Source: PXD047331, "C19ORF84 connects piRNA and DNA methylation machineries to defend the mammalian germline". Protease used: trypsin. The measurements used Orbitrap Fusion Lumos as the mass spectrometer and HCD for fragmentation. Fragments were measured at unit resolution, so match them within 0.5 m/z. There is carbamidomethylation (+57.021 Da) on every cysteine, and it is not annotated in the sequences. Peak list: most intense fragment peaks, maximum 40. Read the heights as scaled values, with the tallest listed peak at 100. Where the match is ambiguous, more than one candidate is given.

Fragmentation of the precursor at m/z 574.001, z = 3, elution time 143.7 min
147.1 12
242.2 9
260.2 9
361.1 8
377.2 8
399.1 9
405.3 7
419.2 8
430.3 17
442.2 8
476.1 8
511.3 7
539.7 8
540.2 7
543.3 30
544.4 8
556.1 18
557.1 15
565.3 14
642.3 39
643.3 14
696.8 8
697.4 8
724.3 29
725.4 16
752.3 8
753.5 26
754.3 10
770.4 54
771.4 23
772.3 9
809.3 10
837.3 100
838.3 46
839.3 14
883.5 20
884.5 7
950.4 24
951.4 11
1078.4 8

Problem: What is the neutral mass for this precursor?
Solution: 1718.981 Da, found by subtracting 1.00728 from the m/z and multiplying the difference by 3.

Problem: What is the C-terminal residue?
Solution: That is lysine (K).

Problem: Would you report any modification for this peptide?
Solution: Yes, record oxidation on M1.

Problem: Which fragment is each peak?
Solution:
  147.1 y1+ +K
  260.2 y2+ +L
  430.3 y4+ +GI
  543.3 y5+ +L
  642.3 y6+ +V
  770.4 y7+ +Q
  883.5 y8+ +I
  442.2 y8++
  399.1 b3+ +M(ox)NH
  724.3 b6+ +PDL
  837.3 b7+ +L
  419.2 b7++
  950.4 b8+ +I
  476.1 b8++
  1078.4 b9+ +Q
  539.7 b9++
  242.2 y2-H2O+
  753.5 y7-NH3+
  544.4 y5+ M+1
  643.3 y6+ M+1
  725.4 b6+ M+1
  754.3 y7-NH3+ M+1
  771.4 y7+ M+1
  838.3 b7+ M+1
  884.5 y8+ M+1
  951.4 b8+ M+1

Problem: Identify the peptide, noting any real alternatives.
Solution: M(ox)NHPDLLIQVLGILK
Chance of being right: 99%
Close rivals: nothing close

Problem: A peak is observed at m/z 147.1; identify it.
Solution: m/z 147.1 is assigned as y1+, that is, the last residue (K), charge 1+.

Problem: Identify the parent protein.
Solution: Terminal uridylyltransferase 4 (Tut4, B2RX14), residues 443 to 457.

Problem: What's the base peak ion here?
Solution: m/z: 837.3 | Ion: b7+ | Description: the first 7 residues (MNHPDLL), charge 1+

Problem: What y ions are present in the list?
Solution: y1, y2, y4, y5, y6, y7 and y8.